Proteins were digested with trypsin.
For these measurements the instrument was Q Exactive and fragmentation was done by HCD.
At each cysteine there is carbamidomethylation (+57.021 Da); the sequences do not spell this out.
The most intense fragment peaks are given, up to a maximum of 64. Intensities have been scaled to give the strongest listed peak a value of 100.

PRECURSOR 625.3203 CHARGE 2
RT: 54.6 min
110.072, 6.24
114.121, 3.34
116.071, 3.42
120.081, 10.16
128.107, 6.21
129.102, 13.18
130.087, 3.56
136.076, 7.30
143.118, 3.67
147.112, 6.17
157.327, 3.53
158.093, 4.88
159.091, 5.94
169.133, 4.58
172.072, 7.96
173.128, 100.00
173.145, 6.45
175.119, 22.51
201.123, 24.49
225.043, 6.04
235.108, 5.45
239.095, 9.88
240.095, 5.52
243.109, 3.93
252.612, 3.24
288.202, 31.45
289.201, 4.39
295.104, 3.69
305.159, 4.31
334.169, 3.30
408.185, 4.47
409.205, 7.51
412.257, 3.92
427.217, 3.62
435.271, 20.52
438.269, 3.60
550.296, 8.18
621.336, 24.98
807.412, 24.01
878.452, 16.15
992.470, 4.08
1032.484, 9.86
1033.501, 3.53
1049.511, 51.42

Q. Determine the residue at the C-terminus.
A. R = arginine.

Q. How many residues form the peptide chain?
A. Number of residues: 11.

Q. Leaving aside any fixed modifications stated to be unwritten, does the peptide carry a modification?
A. The answer is no.

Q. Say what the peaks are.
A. 120.08 immonium F, 158.09 y1-NH3, 159.09 immonium W, 172.07 int(GN), 173.13 a2, 175.12 y1, 201.12 b2, 243.11 int(GNA), 305.16 y2-NH3, 435.27 y3, 550.30 y4, 621.34 y5, 807.41 y6, 878.45 y7, 1032.48 y9-NH3, 1049.51 y9

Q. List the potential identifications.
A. TVGNAWADLFR - 0.99

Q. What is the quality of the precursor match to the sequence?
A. The m/z should be 625.3198 in theory, so the error is +0.7 ppm.